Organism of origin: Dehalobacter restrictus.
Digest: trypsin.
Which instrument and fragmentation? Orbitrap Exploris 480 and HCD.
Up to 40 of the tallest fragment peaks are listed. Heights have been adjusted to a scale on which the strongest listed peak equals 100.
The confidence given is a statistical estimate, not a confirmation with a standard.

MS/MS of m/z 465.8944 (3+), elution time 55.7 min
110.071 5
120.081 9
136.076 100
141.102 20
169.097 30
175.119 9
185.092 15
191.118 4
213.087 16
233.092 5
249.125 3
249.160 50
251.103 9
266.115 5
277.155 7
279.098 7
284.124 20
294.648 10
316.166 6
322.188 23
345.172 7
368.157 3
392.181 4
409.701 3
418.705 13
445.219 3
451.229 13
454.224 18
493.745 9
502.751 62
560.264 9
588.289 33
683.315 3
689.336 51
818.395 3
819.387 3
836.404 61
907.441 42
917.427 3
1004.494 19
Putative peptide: LYDPAFTHEFR (high)
Formula: C66H90N16O18; Monoisotopic mass: 1394.6619 Da; Bond coverage: 9 of 10; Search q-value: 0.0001
Peaks accounted for: 110.071 (H immonium), 120.081 (F immonium), 136.076 (Y immonium), 141.102 (int. PA-CO), 169.097 (int. PA), 175.119 (y1+), 185.092 (int. DP-CO), 213.087 (int. DP), 249.125 (int. FT), 249.160 (a2+), 251.103 (int. YD-CO), 277.155 (b2+), 279.098 (int. YD), 284.124 (int. DPA), 294.648 (y4++), 316.166 (int. PAF), 322.188 (y2+), 345.172 (y5++), 368.157 (int. THE), 392.181 (b3+), 409.701 (y6-H2O++), 418.705 (y6++), 445.219 (y7-H2O++), 451.229 (y3+), 454.224 (y7++), 493.745 (y8-H2O++), 502.751 (y8++), 588.289 (y4+), 683.315 (int. PAFTHE), 689.336 (y5+), 818.395 (y6-H2O+), 836.404 (y6+), 907.441 (y7+), 1004.494 (y8+)